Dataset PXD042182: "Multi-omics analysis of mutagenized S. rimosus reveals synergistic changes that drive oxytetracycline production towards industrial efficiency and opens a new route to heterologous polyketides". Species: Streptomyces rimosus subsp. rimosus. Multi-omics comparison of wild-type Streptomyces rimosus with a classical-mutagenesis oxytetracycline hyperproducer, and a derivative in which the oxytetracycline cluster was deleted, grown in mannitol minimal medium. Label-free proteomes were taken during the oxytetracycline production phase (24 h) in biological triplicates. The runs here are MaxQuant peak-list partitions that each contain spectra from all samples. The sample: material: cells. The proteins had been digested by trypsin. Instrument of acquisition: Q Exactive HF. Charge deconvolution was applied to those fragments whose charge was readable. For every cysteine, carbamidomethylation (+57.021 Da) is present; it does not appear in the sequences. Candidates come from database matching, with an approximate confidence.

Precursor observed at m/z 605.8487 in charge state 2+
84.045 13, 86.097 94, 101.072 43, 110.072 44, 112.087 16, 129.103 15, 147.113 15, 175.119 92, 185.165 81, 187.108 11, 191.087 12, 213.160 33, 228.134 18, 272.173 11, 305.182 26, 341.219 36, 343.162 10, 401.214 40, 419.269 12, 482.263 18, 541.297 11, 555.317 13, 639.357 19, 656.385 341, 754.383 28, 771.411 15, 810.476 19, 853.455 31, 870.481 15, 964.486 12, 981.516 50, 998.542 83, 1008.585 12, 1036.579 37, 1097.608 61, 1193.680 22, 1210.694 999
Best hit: IVQVDVRPER, 0.99
Calculated monoisotopic mass: 1209.6830 Da; Share of listed intensity explained: 91%; Cleavages seen: 7 of 9; Source protein: Pyruvate dehydrogenase (Ubiquinone) (poxB, A0ABY3YVT6); Organism: Streptomyces rimosus; Measured neutral mass: 1209.683 Da; Order taken from the database: V6-R7, P8-E9
Annotation:
84.045  imm E-H2O
86.097  imm L/I
101.072  imm Q
112.087  imm R-NH3
175.119  y1+
185.165  a2+
213.160  b2+
228.134  int. VQ
341.219  b3+
343.162  int. QVD
401.214  y3+
555.317  b5+
639.357  y5-NH3+
656.385  y5+
754.383  y6-NH3+
771.411  y6+
853.455  y7-NH3+
870.481  y7+
981.516  y8-NH3+
998.542  y8+
1008.585  a9+
1036.579  b9+
1097.608  y9+
1210.694  parent+